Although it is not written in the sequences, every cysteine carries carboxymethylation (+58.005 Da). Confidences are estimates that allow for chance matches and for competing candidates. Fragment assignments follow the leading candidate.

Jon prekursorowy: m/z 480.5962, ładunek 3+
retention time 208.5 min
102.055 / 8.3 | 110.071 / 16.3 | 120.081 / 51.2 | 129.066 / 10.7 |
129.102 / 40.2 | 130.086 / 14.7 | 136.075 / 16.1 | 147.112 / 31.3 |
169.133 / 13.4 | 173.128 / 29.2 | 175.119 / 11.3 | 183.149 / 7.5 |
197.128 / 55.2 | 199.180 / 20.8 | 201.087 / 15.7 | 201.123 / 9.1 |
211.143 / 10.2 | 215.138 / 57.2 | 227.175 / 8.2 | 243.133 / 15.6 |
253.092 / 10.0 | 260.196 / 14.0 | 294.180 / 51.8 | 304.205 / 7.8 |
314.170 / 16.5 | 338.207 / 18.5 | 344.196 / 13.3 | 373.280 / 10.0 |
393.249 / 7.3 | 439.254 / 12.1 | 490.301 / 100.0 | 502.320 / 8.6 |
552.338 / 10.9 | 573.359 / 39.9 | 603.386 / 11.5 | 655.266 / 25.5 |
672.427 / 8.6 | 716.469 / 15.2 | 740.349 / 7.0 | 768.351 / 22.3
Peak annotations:
147.11	y1 +K
260.20	y2 +L
373.28	y3 +L
502.32	y4 +E
573.36	y5 +A
672.43	y6 +V
201.12	b2 +SL
655.27	b6
768.35	b7 +L
129.10	y1-18
130.09	y1-17
173.13	a2
314.17	internal AEL
102.06	E immonium
110.07	H immonium
Candidate: SLDHSDLVAELLK
Confidence: almost certain
Other candidates: n/a
PTMs: none; Bonds covered: 8 of 12; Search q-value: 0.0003; Observed mass: 1438.767 Da; Peptide ends: one end was not made by the enzyme; Order not shown by the fragments: S1-L2, D3-D6

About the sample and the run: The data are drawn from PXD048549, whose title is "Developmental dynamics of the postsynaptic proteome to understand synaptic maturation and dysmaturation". Species listed for the study: Callithrix jacchus and Mus musculus. The peptides come from proteins digested with trypsin. Setup: Q Exactive HF-X, HCD.